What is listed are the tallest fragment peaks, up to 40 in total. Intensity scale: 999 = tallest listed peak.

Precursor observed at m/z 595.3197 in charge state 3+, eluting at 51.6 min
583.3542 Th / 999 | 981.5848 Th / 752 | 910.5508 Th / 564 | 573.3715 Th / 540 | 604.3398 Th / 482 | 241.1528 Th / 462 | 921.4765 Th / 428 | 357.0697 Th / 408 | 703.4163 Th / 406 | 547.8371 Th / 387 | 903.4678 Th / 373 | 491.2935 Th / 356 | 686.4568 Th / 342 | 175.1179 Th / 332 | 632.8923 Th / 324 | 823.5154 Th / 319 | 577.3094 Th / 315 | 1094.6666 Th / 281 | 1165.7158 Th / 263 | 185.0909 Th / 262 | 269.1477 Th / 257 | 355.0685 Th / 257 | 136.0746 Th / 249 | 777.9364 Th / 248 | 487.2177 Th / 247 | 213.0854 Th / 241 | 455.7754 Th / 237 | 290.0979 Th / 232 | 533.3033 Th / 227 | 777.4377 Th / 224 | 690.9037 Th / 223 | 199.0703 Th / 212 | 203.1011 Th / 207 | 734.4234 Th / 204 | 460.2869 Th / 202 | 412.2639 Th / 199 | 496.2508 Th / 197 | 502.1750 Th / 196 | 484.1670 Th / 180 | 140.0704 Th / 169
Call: ETSSDVALASHILTALR
Probability correct: 0.90
Mods: none; Monoisotopic mass: 1782.9476 Da; Error: -5.8 ppm; Cleavages seen: 11 of 16; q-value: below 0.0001; Order not fixed by the main ion series: E1-T2, S3-D5, T14-L16
Ions assigned: 175.1179: y1, 203.1011: a2, 213.0854: b2-H2O, 290.0979: int(SSD), 412.2639: y7²⁺, 455.7754: y8²⁺, 460.2869: y4, 491.2935: y9²⁺, 502.1750: b5-H2O, 547.8371: y10²⁺, 573.3715: y5, 583.3542: y11²⁺, 632.8923: y12²⁺, 686.4568: y6, 777.4377: y15²⁺, 777.9364: y15²⁺ iso1, 823.5154: y7, 910.5508: y8, 981.5848: y9, 1094.6666: y10, 1165.7158: y11

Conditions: For digestion, trypsin was used. Mass spectrometer Orbitrap Fusion Lumos, fragmentation HCD.